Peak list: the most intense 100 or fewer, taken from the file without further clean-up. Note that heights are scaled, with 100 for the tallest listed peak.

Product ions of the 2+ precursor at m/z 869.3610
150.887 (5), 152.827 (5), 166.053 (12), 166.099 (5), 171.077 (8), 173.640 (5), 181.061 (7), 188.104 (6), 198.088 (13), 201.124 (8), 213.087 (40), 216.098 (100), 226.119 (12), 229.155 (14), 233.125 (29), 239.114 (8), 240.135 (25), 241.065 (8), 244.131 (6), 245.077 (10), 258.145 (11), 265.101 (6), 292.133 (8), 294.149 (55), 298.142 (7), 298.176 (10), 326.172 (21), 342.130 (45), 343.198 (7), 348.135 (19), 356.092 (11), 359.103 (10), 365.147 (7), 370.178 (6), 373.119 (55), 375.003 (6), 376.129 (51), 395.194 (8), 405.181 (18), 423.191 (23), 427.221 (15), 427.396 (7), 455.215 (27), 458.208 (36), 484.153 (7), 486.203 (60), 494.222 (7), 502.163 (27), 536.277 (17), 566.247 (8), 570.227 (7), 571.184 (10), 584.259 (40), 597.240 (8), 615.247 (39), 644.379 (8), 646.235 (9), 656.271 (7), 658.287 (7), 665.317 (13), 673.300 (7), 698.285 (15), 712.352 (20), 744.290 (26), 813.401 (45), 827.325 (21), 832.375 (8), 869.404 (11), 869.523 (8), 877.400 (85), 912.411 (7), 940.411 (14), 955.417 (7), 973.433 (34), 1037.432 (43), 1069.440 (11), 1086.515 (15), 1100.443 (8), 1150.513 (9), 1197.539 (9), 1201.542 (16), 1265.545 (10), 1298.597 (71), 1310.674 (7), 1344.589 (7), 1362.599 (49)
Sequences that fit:
- TNC(cam)PDIC(cam)PDEIEKM(ox) 99%
Modifications: carbamidomethylation on C3, carbamidomethylation on C7 and oxidation on M14; Calculated monoisotopic mass: 1736.7056 Da; Precursor error: +1.1 ppm; Bonds covered: 11 of 13; From protein: Thioredoxin domain-containing protein (sco-1, Q17557); Position in protein: 168-181; Organism: Caenorhabditis elegans; Specificity: one end was not made by the enzyme; Residues whose order the peaks leave open: T1-N2, P8-D9
Assigned peaks: 166.053 is y1, 294.149 is y2, 423.191 is y3, 536.277 is y4, 665.317 is y5, 877.400 is y7, 1037.432 is y8, 1150.513 is y9, 1265.545 is y10, 1362.599 is y11, 216.098 is b2, 376.129 is b3, 405.181 is y3-H2O, 813.401 is y7-CH4SO, 973.433 is y8-CH4SO, 1086.515 is y9-CH4SO, 1201.542 is y10-CH4SO, 1298.597 is y11-CH4SO, 1344.589 is y11-H2O, 198.088 is b2-H2O, 359.103 is b3-NH3, 571.184 is b5-NH3, 188.104 is a2, 348.135 is a3, 326.172 is int. PDI, 342.130 is int. PDE, 373.119 is int. C(cam)PD, 455.215 is int. PDEI, 486.203 is int. C(cam)PDI, 502.163 is int. C(cam)PDE, 584.259 is int. PDEIE, 698.285 is int. PDIC(cam)PD, 712.352 is int. PDEIEK

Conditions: Taxon: Caenorhabditis elegans. Sample details: strain: syp-4::ha(ie29); gfp::cosa-1(meIs8); genotype: HA-tagged SYP-4, GFP-tagged COSA-1; material: meiotic nuclei from germline; time: young adult (48 hours after L1); medium: peptone-enriched nematode growth medium with E. coli OP50; treatment: bait: anti-HA antibody (SYP-4::HA); extract: anti-HA immunoprecipitation, in-gel digestion. The protease used was chymotrypsin.